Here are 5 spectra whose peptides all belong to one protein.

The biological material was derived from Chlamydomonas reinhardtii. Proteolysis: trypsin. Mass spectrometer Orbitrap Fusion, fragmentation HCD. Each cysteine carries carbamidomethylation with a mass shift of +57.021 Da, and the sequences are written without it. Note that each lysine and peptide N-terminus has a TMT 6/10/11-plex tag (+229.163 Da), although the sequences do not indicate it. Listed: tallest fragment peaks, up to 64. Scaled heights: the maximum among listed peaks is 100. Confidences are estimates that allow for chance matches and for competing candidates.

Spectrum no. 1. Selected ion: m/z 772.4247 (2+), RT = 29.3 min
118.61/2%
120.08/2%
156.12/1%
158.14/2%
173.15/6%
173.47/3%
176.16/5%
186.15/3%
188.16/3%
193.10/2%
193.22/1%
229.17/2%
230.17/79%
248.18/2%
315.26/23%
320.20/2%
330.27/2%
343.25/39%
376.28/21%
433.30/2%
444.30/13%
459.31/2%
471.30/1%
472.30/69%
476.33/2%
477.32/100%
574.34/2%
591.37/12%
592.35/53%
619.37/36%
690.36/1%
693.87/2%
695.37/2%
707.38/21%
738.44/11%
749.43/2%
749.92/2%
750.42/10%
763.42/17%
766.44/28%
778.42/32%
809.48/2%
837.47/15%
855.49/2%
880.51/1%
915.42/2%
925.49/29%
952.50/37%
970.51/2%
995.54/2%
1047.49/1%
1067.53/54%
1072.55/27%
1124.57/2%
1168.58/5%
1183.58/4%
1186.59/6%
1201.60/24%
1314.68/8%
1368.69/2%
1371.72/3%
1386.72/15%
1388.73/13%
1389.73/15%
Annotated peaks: 376.28 y1; 477.32 y2; 592.35 y3; 707.38 y4; 778.42 y5; 925.49 y6; 1072.55 y7; 1201.60 y8; 343.25 b1; 472.30 b2; 619.37 b3; 766.44 b4; 837.47 b5; 952.50 b6; 1067.53 b7; 1168.58 b8; 459.31 y2-H2O; 574.34 y3-H2O; 690.36 y4-NH3; 1183.58 y8-H2O; 315.26 a1; 444.30 a2; 591.37 a3; 738.44 a4; 809.48 a5; 763.42 precursor-H2O²⁺; 120.08 imm F; 230.17 intact tag
Best match: LEFFADDTK (confidence 99%)

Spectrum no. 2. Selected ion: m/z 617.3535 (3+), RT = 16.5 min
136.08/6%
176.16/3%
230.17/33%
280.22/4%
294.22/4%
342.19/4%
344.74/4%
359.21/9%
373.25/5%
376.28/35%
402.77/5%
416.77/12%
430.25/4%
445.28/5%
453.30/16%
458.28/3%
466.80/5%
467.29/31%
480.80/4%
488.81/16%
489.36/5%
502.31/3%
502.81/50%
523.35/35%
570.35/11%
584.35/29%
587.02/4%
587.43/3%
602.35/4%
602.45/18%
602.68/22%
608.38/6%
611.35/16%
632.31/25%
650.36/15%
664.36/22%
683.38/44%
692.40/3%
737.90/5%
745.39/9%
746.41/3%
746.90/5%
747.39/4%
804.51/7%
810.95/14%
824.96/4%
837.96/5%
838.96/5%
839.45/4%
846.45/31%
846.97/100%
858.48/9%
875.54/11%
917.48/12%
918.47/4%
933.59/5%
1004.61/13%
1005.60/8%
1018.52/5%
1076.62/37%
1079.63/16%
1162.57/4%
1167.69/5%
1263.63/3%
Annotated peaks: 376.28 y1; 523.35 y2; 683.38 y3; 342.19 y3²⁺; 846.45 y4; 917.48 y5; 1018.52 y6; 1162.57 y8; 1263.63 y9; 632.31 y9²⁺; 587.43 b1; 294.22 b1²⁺; 344.74 b2²⁺; 373.25 b3²⁺; 416.77 b4²⁺; 933.59 b5; 467.29 b5²⁺; 1004.61 b6; 502.81 b6²⁺; 1167.69 b7; 584.35 b7²⁺; 664.36 b8²⁺; 737.90 b9²⁺; 458.28 b5-H2O²⁺; 611.35 precursor-H2O³⁺; 136.08 imm Y; 230.17 intact tag
Best match: KTGSTAYCFK (confidence 99%)

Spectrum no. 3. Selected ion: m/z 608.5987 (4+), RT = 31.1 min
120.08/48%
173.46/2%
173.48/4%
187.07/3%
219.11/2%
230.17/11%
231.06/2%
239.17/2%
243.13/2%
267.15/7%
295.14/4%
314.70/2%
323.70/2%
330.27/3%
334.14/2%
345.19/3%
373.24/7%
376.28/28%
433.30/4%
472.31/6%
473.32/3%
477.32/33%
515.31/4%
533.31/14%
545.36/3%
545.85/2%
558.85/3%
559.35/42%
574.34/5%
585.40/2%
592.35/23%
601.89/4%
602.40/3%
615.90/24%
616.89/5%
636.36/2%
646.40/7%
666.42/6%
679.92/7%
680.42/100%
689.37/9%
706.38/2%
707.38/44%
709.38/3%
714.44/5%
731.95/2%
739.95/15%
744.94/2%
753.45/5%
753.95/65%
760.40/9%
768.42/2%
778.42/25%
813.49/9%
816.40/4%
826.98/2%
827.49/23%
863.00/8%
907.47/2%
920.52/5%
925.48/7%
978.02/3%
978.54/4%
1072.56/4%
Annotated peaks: 376.28 y1; 477.32 y2; 239.17 y2²⁺; 592.35 y3; 707.38 y4; 778.42 y5; 925.48 y6; 1072.56 y7; 533.31 b3; 646.40 b4; 559.35 b6²⁺; 615.90 b7²⁺; 680.42 b8²⁺; 753.95 b9²⁺; 827.49 b10²⁺; 863.00 b11²⁺; 920.52 b12²⁺; 978.02 b13²⁺; 574.34 y3-H2O; 689.37 y4-H2O; 345.19 y4-H2O²⁺; 760.40 y5-H2O; 907.47 y6-H2O; 515.31 b3-H2O; 187.07 internal AD; 219.11 internal FA; 231.06 internal DD; 243.13 internal LE; 334.14 internal FAD; 472.31 internal NK; 585.40 internal INK; 714.44 internal NKLE; 120.08 imm F; 230.17 intact tag
Best match: TTTINKLEFFADDTK (confidence 99%)

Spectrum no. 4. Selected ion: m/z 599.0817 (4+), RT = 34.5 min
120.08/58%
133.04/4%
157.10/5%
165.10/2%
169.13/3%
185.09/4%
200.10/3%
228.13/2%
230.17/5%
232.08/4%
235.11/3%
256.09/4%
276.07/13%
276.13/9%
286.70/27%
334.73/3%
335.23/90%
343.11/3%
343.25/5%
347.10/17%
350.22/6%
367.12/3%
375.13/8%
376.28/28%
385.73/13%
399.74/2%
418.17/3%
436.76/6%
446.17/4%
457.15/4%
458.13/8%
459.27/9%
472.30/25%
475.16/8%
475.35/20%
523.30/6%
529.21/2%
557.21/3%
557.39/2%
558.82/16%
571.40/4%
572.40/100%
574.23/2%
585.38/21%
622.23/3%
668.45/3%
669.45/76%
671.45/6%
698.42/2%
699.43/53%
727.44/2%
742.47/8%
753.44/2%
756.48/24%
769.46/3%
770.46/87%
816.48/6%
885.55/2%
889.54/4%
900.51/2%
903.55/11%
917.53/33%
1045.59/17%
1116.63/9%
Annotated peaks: 376.28 y1; 475.35 y2; 572.40 y3; 286.70 y3²⁺; 669.45 y4; 335.23 y4²⁺; 756.48 y5; 903.55 y6; 343.25 b1; 472.30 b2; 585.38 b3; 699.43 b4; 770.46 b5; 917.53 b6; 1045.59 b7; 1116.63 b8; 885.55 y6-H2O; 900.51 b6-NH3; 557.39 a3; 742.47 a5; 889.54 a6; 157.10 internal SP-CO; 185.09 internal SP; 200.10 internal QA; 228.13 internal IN; 232.08 internal AC; 235.11 internal FS; 276.07 internal CD; 276.13 internal FQ; 347.10 internal ACD; 375.13 internal CDV; 446.17 internal ACDV; 475.16 internal QACD; 120.08 imm F; 133.04 imm C(cam); 230.17 intact tag
Best match: IEINAFQACDVFSPPVK (confidence 99%)

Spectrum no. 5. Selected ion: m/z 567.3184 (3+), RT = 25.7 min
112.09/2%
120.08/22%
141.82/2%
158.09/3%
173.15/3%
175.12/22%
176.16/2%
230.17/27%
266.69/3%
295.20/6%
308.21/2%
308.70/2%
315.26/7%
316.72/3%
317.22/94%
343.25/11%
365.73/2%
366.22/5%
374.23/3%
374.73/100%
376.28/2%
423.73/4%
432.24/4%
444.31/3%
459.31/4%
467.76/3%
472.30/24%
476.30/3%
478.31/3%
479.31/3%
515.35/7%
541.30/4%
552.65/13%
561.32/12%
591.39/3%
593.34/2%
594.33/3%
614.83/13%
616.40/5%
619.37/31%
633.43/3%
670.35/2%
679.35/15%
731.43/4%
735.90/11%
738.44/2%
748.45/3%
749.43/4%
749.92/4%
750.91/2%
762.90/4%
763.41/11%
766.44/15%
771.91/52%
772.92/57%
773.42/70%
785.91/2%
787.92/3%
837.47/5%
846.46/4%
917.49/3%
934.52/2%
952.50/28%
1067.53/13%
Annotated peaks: 175.12 y1; 266.69 y2²⁺; 633.43 y3; 317.22 y3²⁺; 748.45 y4; 374.73 y4²⁺; 432.24 y5²⁺; 934.52 y6; 467.76 y6²⁺; 541.30 y7²⁺; 614.83 y8²⁺; 679.35 y9²⁺; 343.25 b1; 472.30 b2; 619.37 b3; 766.44 b4; 837.47 b5; 952.50 b6; 1067.53 b7; 763.41 b9²⁺; 158.09 y1-NH3; 515.35 y2-NH3; 616.40 y3-NH3; 308.21 y3-H2O²⁺; 308.70 y3-NH3²⁺; 731.43 y4-NH3; 365.73 y4-H2O²⁺; 366.22 y4-NH3²⁺; 846.46 y5-NH3; 423.73 y5-NH3²⁺; 917.49 y6-NH3; 670.35 y9-H2O²⁺; 315.26 a1; 444.31 a2; 738.44 a4; 561.32 precursor-H2O³⁺; 459.31 internal TK; 112.09 imm R-NH3; 120.08 imm F; 230.17 intact tag
Best match: LEFFADDTKR (confidence 99%)

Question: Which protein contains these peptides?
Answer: Pherophorin domain-containing protein (CHLRE_17g717850v5, A0A2K3CQ34).

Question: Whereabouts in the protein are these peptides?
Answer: IEINAFQACDVFSPPVK (84-100), KTGSTAYCFK (472-481), TTTINKLEFFADDTK (497-511), LEFFADDTK (503-511), LEFFADDTKR (503-512).

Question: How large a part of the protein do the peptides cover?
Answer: Coverage = 43/603 residues = 7%.